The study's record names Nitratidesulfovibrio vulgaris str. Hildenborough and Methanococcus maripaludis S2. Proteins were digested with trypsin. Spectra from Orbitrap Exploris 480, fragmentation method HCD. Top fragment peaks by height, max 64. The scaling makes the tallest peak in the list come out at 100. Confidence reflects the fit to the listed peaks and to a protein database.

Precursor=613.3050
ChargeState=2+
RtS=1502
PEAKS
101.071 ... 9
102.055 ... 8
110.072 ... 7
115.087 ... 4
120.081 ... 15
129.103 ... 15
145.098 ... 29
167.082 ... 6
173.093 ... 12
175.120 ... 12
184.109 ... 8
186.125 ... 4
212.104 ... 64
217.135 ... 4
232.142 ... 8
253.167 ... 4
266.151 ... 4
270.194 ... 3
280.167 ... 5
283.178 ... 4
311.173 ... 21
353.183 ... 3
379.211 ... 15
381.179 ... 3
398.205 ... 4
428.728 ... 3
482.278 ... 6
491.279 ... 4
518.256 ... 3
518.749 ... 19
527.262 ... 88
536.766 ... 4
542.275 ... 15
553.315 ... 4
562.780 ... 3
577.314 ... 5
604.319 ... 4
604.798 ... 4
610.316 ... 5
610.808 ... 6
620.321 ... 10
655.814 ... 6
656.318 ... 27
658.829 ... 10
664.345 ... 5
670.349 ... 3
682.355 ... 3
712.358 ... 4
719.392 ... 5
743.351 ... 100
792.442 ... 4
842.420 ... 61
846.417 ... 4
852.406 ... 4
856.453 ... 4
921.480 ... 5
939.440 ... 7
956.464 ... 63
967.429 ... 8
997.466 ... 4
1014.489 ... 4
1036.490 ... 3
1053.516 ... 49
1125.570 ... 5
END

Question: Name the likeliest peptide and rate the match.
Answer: TAPNVSNYFGR
Estimated probability: 0.99

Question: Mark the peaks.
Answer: 120.081 (immonium F), 145.098 (a2), 173.093 (b2), 175.120 (y1), 184.109 (internal-PN-CO), 212.104 (internal-PN), 232.142 (y2), 311.173 (internal-PNV), 379.211 (y3), 398.205 (internal-PNVS), 518.256 (y9-H2O^2+), 518.749 (y9-NH3^2+), 527.262 (y9^2+), 542.275 (y4), 562.780 (y10^2+), 656.318 (y5), 743.351 (y6), 842.420 (y7), 939.440 (y8-NH3), 956.464 (y8), 1036.490 (y9-NH3), 1053.516 (y9)

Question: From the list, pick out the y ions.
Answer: y1, y2, y3, y4, y5, y6, y7, y8, y9 and y10.

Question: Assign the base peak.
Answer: The annotation at m/z 743.351 is y6, which stands for the last 6 residues (SNYFGR), charge 1+.

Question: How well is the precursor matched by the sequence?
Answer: With a calculated m/z of 613.3016, the error comes to +5.5 ppm.

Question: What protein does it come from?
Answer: Membrane protein, Bmp family (DVU_1067, Q72D62, Nitratidesulfovibrio vulgaris), residues 147 to 157.